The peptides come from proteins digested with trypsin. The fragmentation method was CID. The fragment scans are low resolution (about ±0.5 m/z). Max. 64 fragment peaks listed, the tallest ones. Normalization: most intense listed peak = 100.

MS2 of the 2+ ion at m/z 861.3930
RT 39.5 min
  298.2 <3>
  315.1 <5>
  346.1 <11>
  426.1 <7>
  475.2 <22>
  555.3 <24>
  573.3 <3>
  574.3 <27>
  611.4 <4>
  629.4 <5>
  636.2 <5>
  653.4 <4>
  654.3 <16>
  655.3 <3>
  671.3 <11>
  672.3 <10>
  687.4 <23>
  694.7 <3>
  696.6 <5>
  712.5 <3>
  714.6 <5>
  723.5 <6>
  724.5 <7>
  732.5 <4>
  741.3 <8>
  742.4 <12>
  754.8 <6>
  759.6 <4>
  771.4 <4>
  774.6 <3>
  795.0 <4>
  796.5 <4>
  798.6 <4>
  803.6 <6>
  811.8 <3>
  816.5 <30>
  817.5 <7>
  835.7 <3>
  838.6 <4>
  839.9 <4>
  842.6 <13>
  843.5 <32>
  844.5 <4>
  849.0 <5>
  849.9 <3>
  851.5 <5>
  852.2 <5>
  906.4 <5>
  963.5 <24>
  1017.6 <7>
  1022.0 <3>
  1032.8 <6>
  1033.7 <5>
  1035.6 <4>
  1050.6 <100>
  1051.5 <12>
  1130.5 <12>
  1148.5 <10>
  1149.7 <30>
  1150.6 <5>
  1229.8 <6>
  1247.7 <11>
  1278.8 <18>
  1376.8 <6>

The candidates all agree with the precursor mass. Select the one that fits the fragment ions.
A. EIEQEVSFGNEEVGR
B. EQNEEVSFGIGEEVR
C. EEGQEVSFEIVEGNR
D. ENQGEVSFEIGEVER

C

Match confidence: near certain
Peak identities:
- 346.1: y3 +GNR
- 475.2: y4 +E
- 574.3: y5 +V
- 687.4: y6 +I
- 816.5: y7 +E
- 963.5: y8 +F
- 1050.6: y9 +S
- 1149.7: y10 +V
- 1278.8: y11 +E
- 732.5: y13^2 +GQ
- 573.3: b5
- 672.3: b6 +V
- 906.4: b8 +SF
- 1035.6: b9 +E
- 1148.5: b10 +I
- 1247.7: b11 +V
- 1376.8: b12 +E
- 298.2: b3-18
- 426.1: b4-18
- 555.3: b5-18
- 654.3: b6-18
- 741.3: b7-18
- 742.4: b7-17
- 1017.6: b9-18
- 1130.5: b10-18
- 1229.8: b11-18
- 817.5: y7 13C
- 1051.5: y9 13C
- 1150.6: y10 13C